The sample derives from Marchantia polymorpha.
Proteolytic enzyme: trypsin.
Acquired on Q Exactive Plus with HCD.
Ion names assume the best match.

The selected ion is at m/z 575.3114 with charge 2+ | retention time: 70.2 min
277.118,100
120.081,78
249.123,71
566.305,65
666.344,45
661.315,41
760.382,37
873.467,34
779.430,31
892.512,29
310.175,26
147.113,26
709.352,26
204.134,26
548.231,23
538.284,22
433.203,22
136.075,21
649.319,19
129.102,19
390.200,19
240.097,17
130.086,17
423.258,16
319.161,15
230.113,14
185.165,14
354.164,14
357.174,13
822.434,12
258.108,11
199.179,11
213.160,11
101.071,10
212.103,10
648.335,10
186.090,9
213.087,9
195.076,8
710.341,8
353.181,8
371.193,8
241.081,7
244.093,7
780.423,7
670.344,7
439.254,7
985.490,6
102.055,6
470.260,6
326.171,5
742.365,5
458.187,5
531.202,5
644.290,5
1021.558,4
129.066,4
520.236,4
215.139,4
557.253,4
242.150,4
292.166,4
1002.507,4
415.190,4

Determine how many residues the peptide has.
Number of residues: 9.

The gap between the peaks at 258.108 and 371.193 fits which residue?
Here the gap is 113.085, a match for leucine or isoleucine (L/I) with its residue mass of 113.084.

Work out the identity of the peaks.
y(1) +K = 147.11 | y(2) +Y = 310.18 | y(3) +L = 423.26 | y(4) +D = 538.28 | y(5) +Q = 666.34 | y(6) +I = 779.43 | y(7) +L = 892.51 | y(8) +E = 1021.56 | b(2) +QE = 258.11 | b(3) +L = 371.19 | y(1)-H2O = 129.10 | y(1)-NH3 = 130.09 | y(2)-H2O = 292.17 | y(5)-H2O = 648.34 | y(5)-NH3 = 649.32 | b(2)-H2O = 240.10 | b(2)-NH3 = 241.08 | b(3)-H2O = 353.18 | b(3)-NH3 = 354.16 | b(6)-H2O = 709.35 | b(6)-NH3 = 710.34 | b(7)-H2O = 822.43 | b(8)-H2O = 985.49 | a(1) = 101.07 | a(2) = 230.11 | p-H2O++ = 566.31 | internal IQ = 242.15 | internal QD = 244.09 | internal IQD = 357.17 | internal LIQD = 470.26 | internal QDLY = 520.24 | immonium E = 102.06 | immonium Y = 136.08

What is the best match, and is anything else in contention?
QELIQDLYK, probability 99%

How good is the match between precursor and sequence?
Against the calculated m/z of 575.3111, the error is +0.4 ppm.

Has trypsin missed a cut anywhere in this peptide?
No.